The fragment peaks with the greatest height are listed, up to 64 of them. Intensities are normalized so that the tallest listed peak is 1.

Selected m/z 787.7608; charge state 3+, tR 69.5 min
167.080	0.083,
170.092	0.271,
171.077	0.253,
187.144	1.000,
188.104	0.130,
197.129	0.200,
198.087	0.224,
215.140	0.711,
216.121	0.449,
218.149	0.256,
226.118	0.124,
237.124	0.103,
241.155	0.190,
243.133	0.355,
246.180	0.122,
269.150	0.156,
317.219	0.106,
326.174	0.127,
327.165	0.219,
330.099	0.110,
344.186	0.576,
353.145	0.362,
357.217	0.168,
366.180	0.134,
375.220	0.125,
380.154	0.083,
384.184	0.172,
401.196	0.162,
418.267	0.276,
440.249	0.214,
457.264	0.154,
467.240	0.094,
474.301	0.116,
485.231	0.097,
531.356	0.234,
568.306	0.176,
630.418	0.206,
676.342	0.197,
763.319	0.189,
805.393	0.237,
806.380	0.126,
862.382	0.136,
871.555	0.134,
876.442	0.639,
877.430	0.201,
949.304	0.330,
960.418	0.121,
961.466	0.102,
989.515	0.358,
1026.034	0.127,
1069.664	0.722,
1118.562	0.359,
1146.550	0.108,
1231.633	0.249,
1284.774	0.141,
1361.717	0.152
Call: QSPGAGTTYDVSKPTQIVLTVAK (confidence 0.90)
Precursor error: +0.8 ppm; Share of listed intensity explained: 26%; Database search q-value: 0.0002; From protein: Serine/threonine-protein kinase StkP (stkP, Q97PA9); Position in protein: 555-577; Organism: Streptococcus pneumoniae
What each peak is:
167.080	0.083 ?,
170.092	0.271 ?,
171.077	0.253 ?,
187.144	1.000 ?,
188.104	0.130 a2+,
197.129	0.200 ?,
198.087	0.224 b2-H2O+,
215.140	0.711 ?,
216.121	0.449 ?,
218.149	0.256 y2+,
226.118	0.124 internal PGA,
237.124	0.103 ?,
241.155	0.190 ?,
243.133	0.355 ?,
246.180	0.122 ?,
269.150	0.156 ?,
317.219	0.106 y3+,
326.174	0.127 ?,
327.165	0.219 internal PTQ,
330.099	0.110 ?,
344.186	0.576 ?,
353.145	0.362 b4-NH3+,
357.217	0.168 ?,
366.180	0.134 ?,
375.220	0.125 ?,
380.154	0.083 ?,
384.184	0.172 ?,
401.196	0.162 ?,
418.267	0.276 y4+,
440.249	0.214 internal PTQI,
457.264	0.154 ?,
467.240	0.094 ?,
474.301	0.116 ?,
485.231	0.097 ?,
531.356	0.234 y5+,
568.306	0.176 ?,
630.418	0.206 y6+,
676.342	0.197 ?,
763.319	0.189 ?,
805.393	0.237 ?,
806.380	0.126 ?,
862.382	0.136 ?,
871.555	0.134 y8+,
876.442	0.639 ?,
877.430	0.201 ?,
949.304	0.330 ?,
960.418	0.121 b10-H2O+,
961.466	0.102 ?,
989.515	0.358 ?,
1026.034	0.127 ?,
1069.664	0.722 y10+,
1118.562	0.359 ?,
1146.550	0.108 ?,
1231.633	0.249 ?,
1284.774	0.141 y12+,
1361.717	0.152 ?
Apparently also in the isolation window: TLELEIAESDVEVK (2+), giving b2+ 215.140, y2+ 246.180, b4+ 457.264, y7+ 805.393, y9+ 989.515, y10+ 1118.562

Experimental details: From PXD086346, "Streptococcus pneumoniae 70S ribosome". The analysed material came from Streptococcus pneumoniae TIGR4. Experimental condition: strain: TIGR4; material: purified 70S ribosome; extract: in-gel trypsin digest, three gel slices. Digestion enzyme: trypsin. Run on Q Exactive HF.